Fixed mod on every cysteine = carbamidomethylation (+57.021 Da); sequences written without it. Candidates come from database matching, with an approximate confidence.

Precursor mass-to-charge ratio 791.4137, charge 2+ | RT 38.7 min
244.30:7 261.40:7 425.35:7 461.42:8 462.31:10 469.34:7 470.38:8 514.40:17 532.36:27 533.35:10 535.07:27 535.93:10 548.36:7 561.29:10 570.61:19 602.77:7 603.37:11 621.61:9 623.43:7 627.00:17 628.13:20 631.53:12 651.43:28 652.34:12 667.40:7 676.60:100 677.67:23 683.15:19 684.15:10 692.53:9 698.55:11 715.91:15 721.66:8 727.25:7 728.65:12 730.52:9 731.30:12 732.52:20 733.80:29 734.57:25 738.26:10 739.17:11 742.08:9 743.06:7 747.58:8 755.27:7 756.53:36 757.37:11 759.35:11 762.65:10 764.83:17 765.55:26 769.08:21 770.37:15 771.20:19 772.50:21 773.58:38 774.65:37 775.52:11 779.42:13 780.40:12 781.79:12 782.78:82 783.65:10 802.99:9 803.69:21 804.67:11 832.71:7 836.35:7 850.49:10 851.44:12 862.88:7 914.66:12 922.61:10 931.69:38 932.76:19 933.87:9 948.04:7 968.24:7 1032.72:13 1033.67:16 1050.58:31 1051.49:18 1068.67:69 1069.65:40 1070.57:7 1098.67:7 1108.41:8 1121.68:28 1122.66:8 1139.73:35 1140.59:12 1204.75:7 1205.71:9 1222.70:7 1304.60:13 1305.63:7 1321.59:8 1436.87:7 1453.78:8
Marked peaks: 244.30: y2-NH3; 261.40: y2; 425.35: b4-H2O; 461.42: y4; 514.40: b5; 532.36: y5; 533.35: y5 iso1; 535.07: y10^2; 570.61: y11^2; 623.43: a6; 627.00: y12^2; 631.53: y6; 651.43: b6; 652.34: b6 iso1; 676.60: y13^2; 732.52: y7; 779.42: b7; 782.78: p-H2O^2; 803.69: y8; 804.67: y8 iso1; 850.49: b8; 931.69: y9; 932.76: y9 iso1; 1033.67: b10-NH3; 1050.58: b10; 1051.49: b10 iso1; 1068.67: y10; 1069.65: y10 iso1; 1121.68: b11; 1139.73: y11; 1140.59: y11 iso1; 1204.75: b12-H2O; 1205.71: b12-NH3; 1222.70: b12
Hits:
1) N(deam)DVLAHQATVATVNK (confidence 0.95)
Mods: deamidation on N1; Monoisotopic mass: 1580.8158 Da; Precursor mass error: -1.9 ppm; Backbone bonds with an ion: 12 of 14; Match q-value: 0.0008; Protein match: Microtubule-actin cross-linking factor 1, isoforms 6/7 (Macf1, Q69ZZ9); Neutral mass: 1580.813 Da; Residues whose order the peaks leave open: N1-D2, N14-K15

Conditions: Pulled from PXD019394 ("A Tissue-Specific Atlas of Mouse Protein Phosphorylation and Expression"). The analysed material came from Mus musculus. Experimental condition: run type: fraction series; material: brain; extract: whole proteome, in-gel tryptic digest; fraction: 1. Proteolysis: trypsin. The spectra come from LTQ Orbitrap, and fragmentation was by CID. The fragment scans are low resolution (about ±0.5 m/z).